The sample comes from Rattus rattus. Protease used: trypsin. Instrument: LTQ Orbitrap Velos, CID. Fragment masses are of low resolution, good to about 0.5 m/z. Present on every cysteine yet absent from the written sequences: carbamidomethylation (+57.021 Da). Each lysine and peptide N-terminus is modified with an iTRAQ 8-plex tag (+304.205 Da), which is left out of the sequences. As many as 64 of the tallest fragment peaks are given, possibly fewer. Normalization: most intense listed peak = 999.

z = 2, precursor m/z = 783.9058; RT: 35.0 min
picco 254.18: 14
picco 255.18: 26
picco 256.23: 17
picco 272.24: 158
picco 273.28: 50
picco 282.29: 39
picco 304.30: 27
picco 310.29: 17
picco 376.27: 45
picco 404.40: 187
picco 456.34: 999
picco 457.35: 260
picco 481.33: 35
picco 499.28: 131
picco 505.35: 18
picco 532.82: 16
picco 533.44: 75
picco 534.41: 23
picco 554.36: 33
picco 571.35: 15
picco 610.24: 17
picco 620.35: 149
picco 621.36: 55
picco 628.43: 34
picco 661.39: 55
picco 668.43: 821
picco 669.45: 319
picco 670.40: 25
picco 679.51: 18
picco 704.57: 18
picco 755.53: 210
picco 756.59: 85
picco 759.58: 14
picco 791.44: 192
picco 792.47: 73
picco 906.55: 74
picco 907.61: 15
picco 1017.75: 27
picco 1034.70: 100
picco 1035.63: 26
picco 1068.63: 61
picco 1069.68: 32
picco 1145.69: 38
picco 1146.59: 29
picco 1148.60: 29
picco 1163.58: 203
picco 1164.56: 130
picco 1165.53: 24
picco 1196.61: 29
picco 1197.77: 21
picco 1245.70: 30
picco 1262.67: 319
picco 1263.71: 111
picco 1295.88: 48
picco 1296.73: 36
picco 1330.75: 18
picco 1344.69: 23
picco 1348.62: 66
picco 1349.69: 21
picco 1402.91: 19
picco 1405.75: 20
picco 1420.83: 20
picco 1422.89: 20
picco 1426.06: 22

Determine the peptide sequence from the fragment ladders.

Charge 2+ and m/z 783.9058 put the neutral mass of the precursor at 1565.797 Da.

y ladder, read from the C-terminal end, beginning with water plus a proton (19.018):
y2 272.24: +253.22 = possibly P + R
y4 499.28: +227.04 = possibly A + R, or L/I + N, or Q + V
y5 628.43: +129.15 = E
y6 791.44: +163.01 = Y
y7 906.55: +115.11 = D
y8 1034.70: +128.15 = Q
y9 1163.58: +128.88 = E
Going from the last y ion to the whole peptide (MH+): 403.22 = V with the terminal +304.21

b ions: N-terminus first, starting mass one proton (1.007):
b1 404.40: +403.39 = V with the terminal +304.21
b2 533.44: +129.04 = E
b3 661.39: +127.95 = Q
b(n) 1068.63: +407.24 = unidentified residues
b(n) 1196.61: +127.98 = Q
b(n) 1295.88: +99.27 = V
Step from the final b ion to the whole peptide (MH+ - H2O): 252.91 = possibly P + R

That gives VEQDYEQV{253.22}; these steps do not settle the rest.

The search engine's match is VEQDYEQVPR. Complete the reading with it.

PR accounts for the 253.22 gap (calc. 253.154).
Its calculated mass is 1565.799 Da, and the precursor gives 1565.797.

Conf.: very strong
Identified fragments: 255.18 y2-NH3, 272.24 y2, 376.27 a1, 404.40 b1, 481.33 y4-H2O, 499.28 y4, 533.44 b2, 534.41 b2 M+1, 628.43 y5, 661.39 b3, 759.58 b4-NH3, 791.44 y6, 792.47 y6 M+1, 906.55 y7, 907.61 y7 M+1, 1034.70 y8, 1035.63 y8 M+1, 1068.63 b6, 1069.68 b6 M+1, 1145.69 y9-H2O, 1163.58 y9, 1164.56 y9 M+1, 1196.61 b7, 1197.77 b7 M+1, 1295.88 b8, 1296.73 b8 M+1